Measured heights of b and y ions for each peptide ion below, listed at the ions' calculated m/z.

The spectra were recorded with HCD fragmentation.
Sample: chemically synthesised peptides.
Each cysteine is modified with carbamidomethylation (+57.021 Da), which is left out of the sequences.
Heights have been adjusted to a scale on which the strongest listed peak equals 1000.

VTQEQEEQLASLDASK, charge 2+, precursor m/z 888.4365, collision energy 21
```text
1. 147.113 / 90 (y1)
2. 201.123 / 70 (b2)
3. 234.145 / 250 (y2)
4. 305.182 / 260 (y3)
5. 329.182 / 110 (b3)
6. 420.209 / 570 (y4)
7. 458.225 / 320 (b4)
8. 533.293 / 280 (y5)
9. 586.283 / 250 (b5)
10. 620.325 / 1000 (y6)
11. 659.828 / 30 (y12++)
12. 691.362 / 780 (y7)
13. 715.326 / 250 (b6)
14. 724.349 / 40 (y13++)
15. 788.378 / 910 (y14++)
16. 804.446 / 460 (y8)
17. 838.902 / 360 (y15++)
18. 844.368 / 200 (b7)
19. 932.505 / 340 (y9)
20. 972.427 / 230 (b8)
21. 1061.547 / 470 (y10)
22. 1085.511 / 340 (b9)
23. 1156.548 / 420 (b10)
24. 1190.590 / 500 (y11)
25. 1243.580 / 70 (b11)
26. 1318.649 / 400 (y12)
27. 1356.664 / 60 (b12)
28. 1447.691 / 360 (y13)
29. 1471.691 / 70 (b13)
30. 1542.728 / 60 (b14)
31. 1575.750 / 60 (y14)
32. 1629.760 / 30 (b15)
```

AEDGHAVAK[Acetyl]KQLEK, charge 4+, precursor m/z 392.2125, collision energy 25
```text
1. 147.113 / 100 (y1)
2. 201.087 / 120 (b2)
3. 255.601 / 20 (b5++)
4. 276.155 / 20 (y2)
5. 323.200 / 20 (y5++)
6. 389.239 / 40 (y3)
7. 398.572 / 130 (y10+++)
8. 408.253 / 20 (y6++)
9. 417.579 / 140 (y11+++)
10. 443.771 / 90 (y7++)
11. 455.921 / 1000 (y12+++)
12. 498.935 / 240 (y13+++)
13. 510.194 / 20 (b5)
14. 517.298 / 70 (y4)
15. 528.824 / 180 (y9++)
16. 597.354 / 40 (y10++)
17. 625.864 / 50 (y11++)
18. 645.393 / 60 (y5)
19. 680.300 / 20 (b7)
20. 683.378 / 30 (y12++)
21. 815.499 / 20 (y6)
22. 886.536 / 20 (y7)
```

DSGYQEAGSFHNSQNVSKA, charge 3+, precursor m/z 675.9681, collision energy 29
```text
1. 203.066 / 389 (b2)
2. 218.150 / 389 (y2)
3. 260.088 / 221 (b3)
4. 305.182 / 516 (y3)
5. 404.250 / 105 (y4)
6. 423.151 / 221 (b4)
7. 492.746 / 126 (y9++)
8. 518.293 / 116 (y5)
9. 551.210 / 63 (b5)
10. 566.281 / 95 (y10++)
11. 609.797 / 84 (y11++)
12. 638.307 / 579 (y12++)
13. 646.352 / 74 (y6)
14. 673.826 / 884 (y13++)
15. 680.252 / 42 (b6)
16. 733.384 / 137 (y7)
17. 738.347 / 1000 (y14++)
18. 751.289 / 21 (b7)
19. 802.377 / 631 (y15++)
20. 847.427 / 211 (y8)
21. 883.908 / 189 (y16++)
22. 912.419 / 505 (y17++)
23. 984.486 / 158 (y9)
24. 1131.554 / 53 (y10)
25. 1218.586 / 21 (y11)
26. 1275.608 / 63 (y12)
27. 1346.645 / 32 (y13)
```